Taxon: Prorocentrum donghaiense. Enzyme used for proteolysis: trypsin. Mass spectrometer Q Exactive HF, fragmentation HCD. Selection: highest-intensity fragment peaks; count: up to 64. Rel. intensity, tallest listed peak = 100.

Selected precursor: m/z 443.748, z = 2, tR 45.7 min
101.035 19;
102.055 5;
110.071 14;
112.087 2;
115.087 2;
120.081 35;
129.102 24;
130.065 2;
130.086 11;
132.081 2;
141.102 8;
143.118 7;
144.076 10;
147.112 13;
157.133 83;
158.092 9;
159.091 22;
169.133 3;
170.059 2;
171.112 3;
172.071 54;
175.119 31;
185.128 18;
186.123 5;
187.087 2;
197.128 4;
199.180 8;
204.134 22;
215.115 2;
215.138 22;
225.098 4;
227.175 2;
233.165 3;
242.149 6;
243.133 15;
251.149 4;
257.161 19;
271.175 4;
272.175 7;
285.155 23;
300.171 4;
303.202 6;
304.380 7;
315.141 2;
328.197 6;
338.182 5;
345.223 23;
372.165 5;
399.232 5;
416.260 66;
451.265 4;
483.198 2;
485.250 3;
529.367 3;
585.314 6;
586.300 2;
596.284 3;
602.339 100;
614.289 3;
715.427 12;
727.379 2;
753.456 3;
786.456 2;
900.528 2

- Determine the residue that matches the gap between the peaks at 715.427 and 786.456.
  Difference 71.029, in line with alanine (A) (residue mass 71.037).

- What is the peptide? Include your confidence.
  (carb)-GALWAGIR
Assignment confidence: probable

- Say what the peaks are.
  y5 at 602.339 | internal-AL-CO at 157.133 | y4 at 416.260 | b2 at 172.071 | y1 at 175.119 | y3 at 345.223 | b3 at 285.155 | W immonium at 159.091 | b1 at 101.035 | a3 at 257.161 | internal-AL at 185.128 | y6 at 715.427 | a2 at 144.076 | y1-NH3 at 158.092 | internal-GI-CO at 143.118 | internal-LW-CO at 272.175 | y3-NH3 at 328.197 | y5-NH3 at 585.314 | internal-AGI at 242.149 | y4-NH3 at 399.232 | internal-LW at 300.171 | y2-NH3 at 271.175 | internal-GI at 171.112 | y7 at 786.456 | internal-WAG at 315.141 | R-NH3 immonium at 112.087

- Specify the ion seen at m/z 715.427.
  That peak, m/z 715.427, is y6: the last 6 residues (LWAGIR), charge 1+.

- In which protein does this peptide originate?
  Mitochondrial carrier protein (PCOR1329_LOCUS9271, A0ABN9QA02, Prorocentrum cordatum), residues 280 to 287 (not unique: other genes encoding it, 1).

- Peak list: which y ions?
  y1, y3, y4, y5, y6 and y7.